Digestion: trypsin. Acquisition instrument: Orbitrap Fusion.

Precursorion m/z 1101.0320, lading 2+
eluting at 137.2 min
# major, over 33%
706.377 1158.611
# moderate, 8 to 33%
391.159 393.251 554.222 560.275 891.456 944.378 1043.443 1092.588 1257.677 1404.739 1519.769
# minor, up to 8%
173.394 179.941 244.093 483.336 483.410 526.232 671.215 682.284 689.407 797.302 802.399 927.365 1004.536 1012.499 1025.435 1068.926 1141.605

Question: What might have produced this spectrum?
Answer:
* AGDYFQDFVGPLGQPSEFVK | 0.99

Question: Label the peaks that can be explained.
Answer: 393.25 = y3, 706.38 = y6, 891.46 = y8, 1004.54 = y9, 1158.61 = y11, 1257.68 = y12, 1404.74 = y13, 1519.77 = y14, 244.09 = b3, 554.22 = b5, 682.28 = b6, 797.30 = b7, 944.38 = b8, 1043.44 = b9, 1141.61 = y11-NH3, 927.37 = b8-NH3, 1025.44 = b9-H2O, 391.16 = internal FQD